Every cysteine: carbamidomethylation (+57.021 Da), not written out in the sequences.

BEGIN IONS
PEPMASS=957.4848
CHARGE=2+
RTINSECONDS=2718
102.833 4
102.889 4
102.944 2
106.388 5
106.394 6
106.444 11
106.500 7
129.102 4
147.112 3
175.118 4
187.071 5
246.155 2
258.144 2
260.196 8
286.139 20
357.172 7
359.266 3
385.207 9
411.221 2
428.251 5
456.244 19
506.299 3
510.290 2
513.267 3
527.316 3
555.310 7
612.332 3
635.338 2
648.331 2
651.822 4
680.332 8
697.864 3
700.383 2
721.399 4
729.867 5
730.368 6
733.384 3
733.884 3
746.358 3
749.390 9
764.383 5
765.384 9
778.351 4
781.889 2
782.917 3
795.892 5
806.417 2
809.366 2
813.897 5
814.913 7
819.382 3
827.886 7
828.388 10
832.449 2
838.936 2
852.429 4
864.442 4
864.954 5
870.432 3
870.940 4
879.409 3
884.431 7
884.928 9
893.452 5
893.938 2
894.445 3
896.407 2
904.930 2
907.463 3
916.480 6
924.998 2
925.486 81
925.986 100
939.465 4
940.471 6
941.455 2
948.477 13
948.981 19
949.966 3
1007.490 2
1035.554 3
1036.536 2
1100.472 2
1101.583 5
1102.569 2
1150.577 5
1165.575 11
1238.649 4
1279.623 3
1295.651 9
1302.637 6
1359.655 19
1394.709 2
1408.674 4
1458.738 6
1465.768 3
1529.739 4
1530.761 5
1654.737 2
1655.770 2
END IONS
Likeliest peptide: GEVVAVGHGTKDEEM(ox)VLK [confident, 99%]
PTMs: oxidation on M15; Chemical formula: C81H136N22O29S; Calculated monoisotopic mass: 1912.9564 Da; Precursor error: -0.7 ppm; Bond coverage: 16 of 17; Neutral mass: 1912.955 Da
Annotated peaks:
| m/z | ion |
|---|---|
| 129.102 | y1-H2O |
| 147.112 | y1 |
| 187.071 | b2 |
| 258.144 | a3 |
| 260.196 | y2 |
| 286.139 | b3 |
| 359.266 | y3 |
| 385.207 | b4 |
| 428.251 | a5 |
| 456.244 | b5 |
| 506.299 | y4 |
| 527.316 | a6 |
| 555.310 | b6 |
| 612.332 | b7 |
| 635.338 | y5 |
| 648.331 | y12-CH4SO 2+ |
| 651.822 | y11 2+ |
| 680.332 | y12 2+ |
| 697.864 | y13-CH4SO 2+ |
| 700.383 | y6-CH4SO |
| 721.399 | a8 |
| 729.867 | y13 2+ |
| 730.368 | y13 2+ M+1 |
| 733.384 | y14-CH4SO 2+ |
| 733.884 | y14-CH4SO 2+ M+1 |
| 749.390 | b8 |
| 764.383 | y6 |
| 765.384 | y14 2+ |
| 778.351 | b15 2+ |
| 782.917 | y15-CH4SO 2+ |
| 806.417 | b9 |
| 814.913 | y15 2+ |
| 819.382 | b16-NH3 2+ |
| 827.886 | b16 2+ |
| 828.388 | b16 2+ M+1 |
| 832.449 | y16-CH4SO 2+ |
| 864.442 | y16 2+ |
| 879.409 | y7 |
| 884.431 | b17 2+ |
| 884.928 | b17 2+ M+1 |
| 907.463 | b10 |
| 925.486 | precursor-CH4SO 2+ |
| 925.986 | precursor-CH4SO 2+ M+1 |
| 948.477 | precursor-H2O 2+ |
| 948.981 | precursor-NH3 2+ |
| 1007.490 | y8 |
| 1035.554 | b11 |
| 1101.583 | y10-CH4SO |
| 1150.577 | b12 |
| 1165.575 | y10 |
| 1279.623 | b13 |
| 1295.651 | y12-CH4SO |
| 1302.637 | y11 |
| 1359.655 | y12 |
| 1408.674 | b14 |
| 1458.738 | y13 |
| 1465.768 | y14-CH4SO |
| 1529.739 | y14 |

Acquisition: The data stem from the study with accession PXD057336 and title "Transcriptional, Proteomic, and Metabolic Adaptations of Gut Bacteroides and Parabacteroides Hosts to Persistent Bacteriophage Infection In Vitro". enzyme=trypsin. Spectra were acquired by HCD fragmentation; the instrument was Orbitrap Exploris 480.